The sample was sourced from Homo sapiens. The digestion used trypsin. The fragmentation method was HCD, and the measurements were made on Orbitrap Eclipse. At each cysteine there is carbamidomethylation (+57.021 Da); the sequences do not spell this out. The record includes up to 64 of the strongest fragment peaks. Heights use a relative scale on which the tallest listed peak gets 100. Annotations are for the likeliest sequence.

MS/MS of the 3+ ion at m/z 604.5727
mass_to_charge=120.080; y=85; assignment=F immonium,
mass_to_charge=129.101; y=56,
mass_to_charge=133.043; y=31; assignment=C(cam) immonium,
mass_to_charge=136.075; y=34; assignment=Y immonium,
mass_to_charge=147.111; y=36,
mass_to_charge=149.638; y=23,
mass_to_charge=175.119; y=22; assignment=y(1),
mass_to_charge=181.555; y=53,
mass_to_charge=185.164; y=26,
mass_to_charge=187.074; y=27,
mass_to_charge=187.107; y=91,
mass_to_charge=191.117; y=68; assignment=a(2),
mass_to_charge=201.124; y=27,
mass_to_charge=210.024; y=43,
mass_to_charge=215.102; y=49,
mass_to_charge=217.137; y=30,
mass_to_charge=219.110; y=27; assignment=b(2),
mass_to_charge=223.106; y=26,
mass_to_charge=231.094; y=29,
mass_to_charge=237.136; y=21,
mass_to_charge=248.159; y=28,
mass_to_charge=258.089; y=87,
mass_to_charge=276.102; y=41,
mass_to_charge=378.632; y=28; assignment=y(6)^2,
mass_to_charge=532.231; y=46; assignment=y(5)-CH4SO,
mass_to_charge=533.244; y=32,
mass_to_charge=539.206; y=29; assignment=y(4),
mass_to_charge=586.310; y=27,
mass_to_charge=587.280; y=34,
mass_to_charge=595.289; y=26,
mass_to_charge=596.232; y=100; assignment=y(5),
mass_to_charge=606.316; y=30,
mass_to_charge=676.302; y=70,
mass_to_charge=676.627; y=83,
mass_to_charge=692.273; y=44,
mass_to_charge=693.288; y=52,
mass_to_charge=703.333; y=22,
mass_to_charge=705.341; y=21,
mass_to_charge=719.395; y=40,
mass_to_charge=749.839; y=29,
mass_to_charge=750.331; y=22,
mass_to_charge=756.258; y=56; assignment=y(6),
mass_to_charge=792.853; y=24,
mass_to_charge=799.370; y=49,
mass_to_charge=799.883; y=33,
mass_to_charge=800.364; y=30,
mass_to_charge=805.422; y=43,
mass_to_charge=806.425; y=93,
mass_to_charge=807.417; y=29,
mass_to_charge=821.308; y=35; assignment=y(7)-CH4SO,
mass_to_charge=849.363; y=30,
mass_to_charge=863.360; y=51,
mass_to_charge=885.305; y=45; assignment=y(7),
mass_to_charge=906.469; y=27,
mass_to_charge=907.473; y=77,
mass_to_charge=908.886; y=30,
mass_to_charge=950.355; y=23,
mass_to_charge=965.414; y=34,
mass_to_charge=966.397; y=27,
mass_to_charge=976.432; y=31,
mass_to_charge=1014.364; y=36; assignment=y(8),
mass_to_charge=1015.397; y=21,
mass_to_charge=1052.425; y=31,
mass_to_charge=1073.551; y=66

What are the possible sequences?
AFSYTEVEECGCM[Oxidation]GR
Confidence in the match: firm, 99%

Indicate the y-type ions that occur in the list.
y1, y4, y5, y6, y7 and y8.

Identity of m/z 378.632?
m/z 378.632, ion y(6)^2, the last 6 residues (CGCMGR), charge 2+.

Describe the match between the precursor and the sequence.
Referenced to the computed m/z of 604.5726, the error is +0.1 ppm.